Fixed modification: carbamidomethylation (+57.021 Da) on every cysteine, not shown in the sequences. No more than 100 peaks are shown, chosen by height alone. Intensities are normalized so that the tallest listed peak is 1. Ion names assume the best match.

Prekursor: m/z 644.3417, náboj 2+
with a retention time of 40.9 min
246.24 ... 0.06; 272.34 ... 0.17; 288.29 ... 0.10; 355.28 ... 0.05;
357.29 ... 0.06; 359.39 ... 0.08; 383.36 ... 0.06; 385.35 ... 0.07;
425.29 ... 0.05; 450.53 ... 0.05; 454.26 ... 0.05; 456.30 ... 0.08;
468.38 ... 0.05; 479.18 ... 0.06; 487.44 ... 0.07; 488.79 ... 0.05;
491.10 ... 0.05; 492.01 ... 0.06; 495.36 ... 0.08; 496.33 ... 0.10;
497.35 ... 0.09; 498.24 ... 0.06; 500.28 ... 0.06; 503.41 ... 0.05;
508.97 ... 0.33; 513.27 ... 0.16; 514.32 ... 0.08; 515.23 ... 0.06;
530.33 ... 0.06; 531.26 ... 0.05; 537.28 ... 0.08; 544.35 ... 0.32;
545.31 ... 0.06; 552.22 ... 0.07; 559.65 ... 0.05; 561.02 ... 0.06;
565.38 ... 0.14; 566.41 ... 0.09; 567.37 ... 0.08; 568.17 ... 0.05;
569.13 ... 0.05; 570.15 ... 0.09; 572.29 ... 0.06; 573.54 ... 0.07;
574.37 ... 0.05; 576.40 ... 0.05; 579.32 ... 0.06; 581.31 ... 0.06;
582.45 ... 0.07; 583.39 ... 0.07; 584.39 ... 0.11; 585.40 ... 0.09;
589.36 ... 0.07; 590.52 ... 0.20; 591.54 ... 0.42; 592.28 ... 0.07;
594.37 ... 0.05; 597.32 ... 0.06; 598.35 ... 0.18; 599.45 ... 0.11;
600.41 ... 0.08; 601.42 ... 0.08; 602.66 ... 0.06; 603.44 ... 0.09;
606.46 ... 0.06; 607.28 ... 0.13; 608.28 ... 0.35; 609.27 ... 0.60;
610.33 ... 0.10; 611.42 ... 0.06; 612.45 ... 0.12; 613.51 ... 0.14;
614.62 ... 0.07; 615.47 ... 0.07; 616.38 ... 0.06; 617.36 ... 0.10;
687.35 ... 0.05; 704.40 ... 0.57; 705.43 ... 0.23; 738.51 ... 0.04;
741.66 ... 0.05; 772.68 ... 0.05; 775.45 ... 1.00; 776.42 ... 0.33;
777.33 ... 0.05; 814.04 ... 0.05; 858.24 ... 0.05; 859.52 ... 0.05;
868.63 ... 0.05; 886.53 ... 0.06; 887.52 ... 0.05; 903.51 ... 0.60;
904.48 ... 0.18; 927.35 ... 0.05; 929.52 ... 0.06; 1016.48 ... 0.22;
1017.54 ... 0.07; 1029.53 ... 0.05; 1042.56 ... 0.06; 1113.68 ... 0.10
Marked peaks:
- 775.45: y7
- 903.51: y8
- 704.40: y6
- 776.42: y7+i
- 508.97: y9^2
- 544.35: y5
- 705.43: y6+i
- 1016.48: y9
- 904.48: y8+i
- 272.34: b3
- 513.27: b5
- 565.38: y10^2
- 584.39: b6
- 1113.68: b11
- 496.33: b5-17
- 495.36: b5-18
- 359.39: y3
- 385.35: b4
- 1017.54: y9+i
- 487.44: y4
- 929.52: b9
- 357.29: a4
- 545.31: y5+i
- 246.24: y2
- 1042.56: b10
- 687.35: y6-17
Candidate peptides:
1. TGILQACGQLAR	0.99
PTMs: only the fixed ones; Error: -5.9 ppm; Cleavages seen: 10 of 11; Protein: Heptose kinase WapQ (PP_0346, Q88QY8); Position in protein: 140-151; Taxon: Pseudomonas putida; Order not fixed by the main ion series: T1-G2

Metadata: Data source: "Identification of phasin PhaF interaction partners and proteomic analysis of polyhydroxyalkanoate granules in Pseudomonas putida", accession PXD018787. The sample was obtained from Pseudomonas putida KT2440. The sample: strain: KT2440; material: PHA granules; medium: M63 nitrogen-limited minimal medium with 15 mM sodium octanoate; time: 24 hours; extract: sucrose gradient granule isolation. The peptides come from proteins digested with trypsin. MS instrument: LTQ Orbitrap Velos | fragmentation: CID. Fragment masses are of low resolution, good to about 0.5 m/z.